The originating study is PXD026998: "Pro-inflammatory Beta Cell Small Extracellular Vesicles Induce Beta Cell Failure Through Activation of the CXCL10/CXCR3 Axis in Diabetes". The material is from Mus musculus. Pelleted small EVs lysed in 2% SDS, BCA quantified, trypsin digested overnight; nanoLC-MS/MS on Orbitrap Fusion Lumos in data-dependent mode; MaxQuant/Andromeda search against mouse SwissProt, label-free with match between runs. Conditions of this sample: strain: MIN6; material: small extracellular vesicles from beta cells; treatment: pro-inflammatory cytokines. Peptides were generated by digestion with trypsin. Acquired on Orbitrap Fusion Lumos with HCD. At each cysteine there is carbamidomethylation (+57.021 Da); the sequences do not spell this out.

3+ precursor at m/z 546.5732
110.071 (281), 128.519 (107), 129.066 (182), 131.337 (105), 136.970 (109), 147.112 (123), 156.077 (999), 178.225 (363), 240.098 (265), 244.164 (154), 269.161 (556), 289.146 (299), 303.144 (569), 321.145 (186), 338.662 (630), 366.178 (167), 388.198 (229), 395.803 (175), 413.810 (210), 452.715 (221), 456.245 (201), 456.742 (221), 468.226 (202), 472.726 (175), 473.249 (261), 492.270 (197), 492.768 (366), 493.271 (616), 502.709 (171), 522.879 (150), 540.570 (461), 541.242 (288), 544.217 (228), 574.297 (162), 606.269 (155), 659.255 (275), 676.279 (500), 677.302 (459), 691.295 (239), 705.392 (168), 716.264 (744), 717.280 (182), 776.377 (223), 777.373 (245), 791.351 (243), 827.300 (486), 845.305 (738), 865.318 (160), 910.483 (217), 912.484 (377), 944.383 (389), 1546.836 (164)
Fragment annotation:
imm H: 110.07
y1: 156.08
b2-NH3: 240.10
y2: 269.16
b5-H2O^2: 303.14
b6-H2O^2: 338.66
y3-H2O: 366.18
b7-H2O^2: 388.20
b8-H2O^2: 452.72
b4-H2O: 468.23
p-H2O^3: 540.57
y4: 544.22
b5-NH3: 606.27
y5: 659.26
b12-H2O^2: 676.28
b6-NH3: 677.30
y12^2: 691.30
y6: 716.26
b7-NH3: 776.38
y7-H2O: 827.30
y7: 845.31
y8: 944.38
Call: QQTQHAVEGDCDIH (very high, 99%)
Calculated mass: 1636.6900 Da; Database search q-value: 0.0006; Precursor neutral mass: 1636.698 Da; Cleavage: one end was not made by the enzyme